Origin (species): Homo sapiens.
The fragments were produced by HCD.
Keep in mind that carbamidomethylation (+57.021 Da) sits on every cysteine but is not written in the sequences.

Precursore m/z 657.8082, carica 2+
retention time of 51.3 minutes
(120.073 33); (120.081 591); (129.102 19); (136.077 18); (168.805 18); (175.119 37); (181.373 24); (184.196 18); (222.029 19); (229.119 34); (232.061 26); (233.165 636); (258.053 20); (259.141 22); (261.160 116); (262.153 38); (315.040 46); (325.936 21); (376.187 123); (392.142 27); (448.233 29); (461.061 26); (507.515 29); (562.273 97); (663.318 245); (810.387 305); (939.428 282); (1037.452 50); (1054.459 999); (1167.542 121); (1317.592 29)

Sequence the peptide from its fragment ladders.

The neutral mass is 1313.602 Da for the 2+ precursor at m/z 657.8082.

The y ions, taken from the C-terminus, build up from water plus a proton (19.018):
y1 175.119: +156.101 = R
y2 262.153: +87.034 = S
y3 448.233: +186.080 = W
y4 562.273: +114.040 = N
y5 663.318: +101.045 = T
y6 810.387: +147.069 = F
y7 939.428: +129.041 = E
y8 1054.459: +115.031 = D
y9 1167.542: +113.083 = L/I
The whole peptide (MH+) lies 147.07 above the last y ion, matching F

Reading the b ions from the N-terminus, with a proton (1.007) as the start:
b2 261.160: +260.153 = possibly F + L/I
b3 376.187: +115.027 = D

Match: FLDEFTNWSR, calculated mass 1313.604 Da. The steps do not tell L from I, so the letters chosen there are not shown by the ladders.

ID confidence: near certain
Assigned peaks: {"120.081": "imm F", "175.119": "y1", "229.119": "int(LD)", "233.165": "a2", "261.160": "b2", "262.153": "y2", "376.187": "b3", "392.142": "int(DEF)", "448.233": "y3", "562.273": "y4", "663.318": "y5", "810.387": "y6", "939.428": "y7", "1054.459": "y8", "1167.542": "y9"}